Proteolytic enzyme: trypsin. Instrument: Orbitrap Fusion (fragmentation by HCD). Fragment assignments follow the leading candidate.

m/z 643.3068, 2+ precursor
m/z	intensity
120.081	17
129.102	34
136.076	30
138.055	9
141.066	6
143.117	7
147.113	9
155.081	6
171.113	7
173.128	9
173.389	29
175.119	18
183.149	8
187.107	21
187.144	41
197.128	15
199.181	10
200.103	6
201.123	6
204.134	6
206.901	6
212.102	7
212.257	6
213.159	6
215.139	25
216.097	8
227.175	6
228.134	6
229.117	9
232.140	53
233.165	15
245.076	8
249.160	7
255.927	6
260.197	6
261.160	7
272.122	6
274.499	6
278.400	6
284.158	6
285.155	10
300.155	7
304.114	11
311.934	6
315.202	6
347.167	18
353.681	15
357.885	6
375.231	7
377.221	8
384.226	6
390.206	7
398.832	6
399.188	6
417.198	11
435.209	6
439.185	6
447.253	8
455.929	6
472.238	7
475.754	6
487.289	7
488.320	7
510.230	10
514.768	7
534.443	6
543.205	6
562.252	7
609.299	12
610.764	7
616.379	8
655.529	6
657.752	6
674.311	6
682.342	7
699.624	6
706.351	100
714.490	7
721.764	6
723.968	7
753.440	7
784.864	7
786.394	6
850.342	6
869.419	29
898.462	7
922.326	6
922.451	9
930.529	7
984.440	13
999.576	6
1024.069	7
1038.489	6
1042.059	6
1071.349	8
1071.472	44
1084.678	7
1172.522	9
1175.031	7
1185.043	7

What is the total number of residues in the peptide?
The peptide has 11 residues.

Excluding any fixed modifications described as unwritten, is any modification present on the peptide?
No reportable modification.

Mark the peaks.
175.119 [y1]; 232.140 [y2]; 347.167 [y3]; 510.230 [y4]; 609.299 [y5]; 706.351 [y6]; 353.681 [y6++]; 869.419 [y7]; 435.209 [y7++]; 984.440 [y8]; 1071.472 [y9]; 1172.522 [y10]; 215.139 [b2]; 417.198 [b4]; 197.128 [b2-H2O]; 284.158 [b3-H2O]; 399.188 [b4-H2O]; 562.252 [b5-H2O]; 187.144 [a2]; 304.114 [internal TSD]; 136.076 [Y immonium]

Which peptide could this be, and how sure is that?
  LTSDYPVYDGR	high, 99%